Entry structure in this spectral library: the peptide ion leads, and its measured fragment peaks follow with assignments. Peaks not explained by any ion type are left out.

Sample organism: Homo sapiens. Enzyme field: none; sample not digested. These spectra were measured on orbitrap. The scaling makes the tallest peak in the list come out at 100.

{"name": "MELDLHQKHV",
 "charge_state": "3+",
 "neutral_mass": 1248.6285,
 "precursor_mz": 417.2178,
 "mz_array": [101.07, 102.06, 104.05, 110.07, 118.09, 201.12, 229.12, 233.10, 251.15, 255.15, 261.09, 266.13, 324.68, 394.22, 493.29, 511.30, 648.36, 761.43, 876.47, 989.56, 1100.59, 1118.61],
 "intensity_array": [10, 13, 100, 71, 8, 7, 8, 33, 7, 43, 18, 7, 14, 10, 7, 10, 18, 41, 27, 45, 39, 29],
 "label": ["immonium Q", "immonium E", "immonium M", "immonium H", "y1", "LD-28 internal", "LD internal", "a2", "LH internal", "y2", "b2", "HQ internal", "y5^2", "HQK internal", "y4-18", "y4", "y5", "y6", "y7", "y8", "y9-18", "y9"]}
Certainty: high

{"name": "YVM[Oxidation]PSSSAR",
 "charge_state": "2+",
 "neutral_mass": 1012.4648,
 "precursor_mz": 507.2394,
 "mz_array": [72.08, 112.09, 136.08, 175.12, 235.14, 245.10, 246.16, 247.11, 263.14, 315.18, 333.19, 346.18, 410.18, 420.22, 586.30, 587.28, 604.31, 687.34, 733.33, 751.34],
 "intensity_array": [4, 1, 29, 7, 30, 1, 1, 2, 17, 1, 1, 5, 12, 3, 3, 2, 100, 38, 5, 35],
 "label": ["immonium V", "immonium R-17", "immonium Y", "y1", "a2", "M[Oxidation]P internal", "y2", "VM[Oxidation] internal", "b2", "y3-18", "y3", "b3-64", "b3", "y4", "y6-18", "y6-17", "y6", "y7-64", "y7-18", "y7"]}
Certainty: high

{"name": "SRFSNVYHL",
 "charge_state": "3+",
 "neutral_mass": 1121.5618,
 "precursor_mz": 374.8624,
 "mz_array": [86.10, 87.06, 110.07, 120.08, 132.10, 136.08, 227.11, 244.14, 251.15, 269.16, 273.13, 301.13, 363.21, 391.21, 400.20, 414.22, 432.23, 450.24, 460.23, 478.24, 531.29, 564.29, 574.27, 575.25, 592.28, 628.31],
 "intensity_array": [67, 26, 100, 67, 11, 19, 49, 42, 16, 73, 15, 75, 12, 26, 9, 7, 67, 11, 24, 35, 11, 12, 3, 7, 75, 14],
 "label": ["immonium L/I", "immonium N", "immonium H", "immonium F", "y1", "immonium Y", "b2-17", "b2", "y2-18", "y2", "YH-28 internal", "YH internal", "a3", "b3", "VYH internal", "y3-18", "y3", "a4", "b4-18", "b4", "y4", "a5", "b5-18", "b5-17", "b5", "y5-17"]}
Certainty: high